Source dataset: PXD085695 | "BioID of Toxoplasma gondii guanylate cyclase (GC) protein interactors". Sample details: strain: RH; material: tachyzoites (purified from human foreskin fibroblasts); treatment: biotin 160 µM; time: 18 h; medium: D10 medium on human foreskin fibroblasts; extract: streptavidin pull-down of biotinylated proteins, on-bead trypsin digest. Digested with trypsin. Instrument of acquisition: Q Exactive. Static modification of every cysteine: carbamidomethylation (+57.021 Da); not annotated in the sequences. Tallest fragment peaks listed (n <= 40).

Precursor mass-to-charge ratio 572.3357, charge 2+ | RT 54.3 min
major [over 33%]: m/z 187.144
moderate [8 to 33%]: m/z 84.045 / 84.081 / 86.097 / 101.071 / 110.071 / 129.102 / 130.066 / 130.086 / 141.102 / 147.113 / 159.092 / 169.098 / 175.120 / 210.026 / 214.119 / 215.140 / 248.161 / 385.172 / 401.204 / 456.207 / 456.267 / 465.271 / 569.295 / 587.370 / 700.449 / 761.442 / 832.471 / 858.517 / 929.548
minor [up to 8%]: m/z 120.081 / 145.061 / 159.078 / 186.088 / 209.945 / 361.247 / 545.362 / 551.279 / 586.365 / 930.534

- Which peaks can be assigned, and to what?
  84.081: Imm-K-NH3
86.097: Imm-L/I
129.102: y1-H2O+
130.086: y1-NH3+
141.102: PA-CO internal
147.113: y1+
169.098: PA internal
187.144: a2+
215.140: b2+
248.161: y2+
361.247: y3+
385.172: PATD internal
401.204: TDAL internal
456.207: PATDA internal
456.267: y9-H2O++
465.271: y9++
545.362: y5+
569.295: PATDAL internal
761.442: y7+

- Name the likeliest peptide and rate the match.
  TLPATDALITK
Assignment confidence: confident, 99%

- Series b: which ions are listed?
  b2.

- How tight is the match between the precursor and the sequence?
  The m/z should be 572.3346 in theory, so the error is +1.9 ppm.

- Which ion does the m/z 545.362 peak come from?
  Identity of m/z 545.362: y5+ - the last 5 residues (ALITK), charge 1+.

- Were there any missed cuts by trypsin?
  No, none.